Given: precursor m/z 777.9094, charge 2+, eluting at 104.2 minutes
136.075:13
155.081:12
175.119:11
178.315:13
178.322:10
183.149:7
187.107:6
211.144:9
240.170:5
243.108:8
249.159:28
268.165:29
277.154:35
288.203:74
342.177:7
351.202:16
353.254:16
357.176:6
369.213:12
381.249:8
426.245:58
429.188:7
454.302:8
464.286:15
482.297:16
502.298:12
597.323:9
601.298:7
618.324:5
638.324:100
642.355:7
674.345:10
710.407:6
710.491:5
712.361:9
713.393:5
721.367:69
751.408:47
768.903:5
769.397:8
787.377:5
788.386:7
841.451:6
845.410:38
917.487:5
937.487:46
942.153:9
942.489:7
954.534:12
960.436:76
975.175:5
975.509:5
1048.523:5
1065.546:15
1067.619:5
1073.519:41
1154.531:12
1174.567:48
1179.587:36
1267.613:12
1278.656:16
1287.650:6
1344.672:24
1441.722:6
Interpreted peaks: y1 +R (175.119), y2 +L (288.203), y4 +VD (502.298), y6 +GD (674.345), y9 +NGD (960.436), y10 +L (1073.519), y11 +T (1174.567), y12 +L (1287.650), y13 +G (1344.672), y14 +P (1441.722), y14++ (721.367), b2 +IP (211.144), b3 +G (268.165), b4 +L (381.249), b5 +T (482.297), b13 (1267.613), y14-H2O++ (712.361), b5-H2O (464.286), a2 (183.149), a3 (240.170), a4 (353.254), a5 (454.302), prec-H2O++ (768.903), prec-NH3++ (769.397), PG internal (155.081), PGLT internal (369.213)
Proposed sequence: IPGLTLNGDGDVDLR
Confidence: almost certain, 99%
Modified residues: none | Monoisotopic mass: 1553.8049 Da | Error: -0.4 ppm | Share of listed intensity explained: 46% | Cleavages seen: 10 of 14 | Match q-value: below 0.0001 | Observed mass: 1553.804 Da

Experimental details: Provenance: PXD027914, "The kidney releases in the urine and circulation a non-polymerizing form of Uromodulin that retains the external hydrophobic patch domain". Experimental condition: organism: Homo sapiens; method: Orbitrap Fusion Lumos, trypsin digest, EThcD. For digestion, trypsin was used. Method used for fragmentation: HCD.